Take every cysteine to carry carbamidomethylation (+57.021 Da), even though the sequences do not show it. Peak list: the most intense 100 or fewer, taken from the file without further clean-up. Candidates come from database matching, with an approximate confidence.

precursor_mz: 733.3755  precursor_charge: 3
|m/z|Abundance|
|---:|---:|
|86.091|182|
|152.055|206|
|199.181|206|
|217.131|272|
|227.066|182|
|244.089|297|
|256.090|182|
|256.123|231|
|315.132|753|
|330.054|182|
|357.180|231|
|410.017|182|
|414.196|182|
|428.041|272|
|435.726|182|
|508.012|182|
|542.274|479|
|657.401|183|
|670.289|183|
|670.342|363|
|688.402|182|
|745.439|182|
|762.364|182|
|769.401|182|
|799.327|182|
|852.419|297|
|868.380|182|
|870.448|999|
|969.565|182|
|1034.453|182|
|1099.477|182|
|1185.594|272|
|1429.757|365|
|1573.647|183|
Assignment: DQAVLIEPFDTVTVQGFYR
Chance of being right: 90%
Runners-up: none in contention
Modifications: none
Monoisotopic mass: 2197.1055 Da
Share of listed intensity explained: 44%
Cleavages seen: 8 of 18
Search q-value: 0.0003
Precursor neutral mass: 2197.105 Da
Annotated peaks: b2-17 227.066, b2 244.089, b3 315.132, b4 414.196, y7(2+) 435.726, y4 542.274, y5 670.342, b7 769.401, y7 870.448, y10 1185.594

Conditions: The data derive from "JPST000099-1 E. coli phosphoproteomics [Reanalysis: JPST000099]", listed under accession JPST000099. Source species: Escherichia coli. Conditions of this sample: extract: phosphopeptide enrichment. Proteolytic enzyme: trypsin. The spectra were recorded on TripleTOF 5600.